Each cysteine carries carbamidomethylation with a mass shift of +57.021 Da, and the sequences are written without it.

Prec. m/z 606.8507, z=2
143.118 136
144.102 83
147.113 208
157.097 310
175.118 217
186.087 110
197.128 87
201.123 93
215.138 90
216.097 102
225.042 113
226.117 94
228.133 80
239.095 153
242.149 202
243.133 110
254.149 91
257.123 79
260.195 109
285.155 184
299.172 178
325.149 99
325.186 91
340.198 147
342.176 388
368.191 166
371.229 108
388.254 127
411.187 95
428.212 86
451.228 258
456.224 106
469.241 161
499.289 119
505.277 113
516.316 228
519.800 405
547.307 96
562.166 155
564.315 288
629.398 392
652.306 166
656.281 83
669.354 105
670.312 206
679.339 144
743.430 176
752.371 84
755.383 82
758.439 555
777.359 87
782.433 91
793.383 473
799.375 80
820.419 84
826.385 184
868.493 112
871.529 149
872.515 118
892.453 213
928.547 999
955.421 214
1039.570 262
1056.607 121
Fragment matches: 147.11 y1; 260.20 y2; 388.25 y3; 516.32 y4; 629.40 y5; 758.44 y6; 871.53 y7; 928.55 y8; 1056.61 y9; 157.10 b1; 285.16 b2; 342.18 b3; 371.23 y3-NH3; 499.29 y4-NH3; 1039.57 y9-NH3; 519.80 y9-H2O++; 325.15 b3-NH3; 186.09 internal-QG; 215.14 internal-LE-CO; 242.15 internal-LQ; 243.13 internal-LE; 257.12 internal-QQ; 299.17 internal-QGL; 428.21 internal-QGLE
Suggested sequence: [Carbamyl]-IQGLELQQIK
P(correct): 0.99
Could also be: -
Molecular formula: C53H93N15O17
Intensity explained: 50%
Bonds covered: 9 of 9
Species: Homo sapiens

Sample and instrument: Sample organism: Homo sapiens. Sample details: strain: NB4; material: cells; medium: RPMI-1640; method: label-free nanoLC-MS/MS, Q Exactive, Top10 HCD. Enzyme used for proteolysis: trypsin. The data were collected using HCD fragmentation.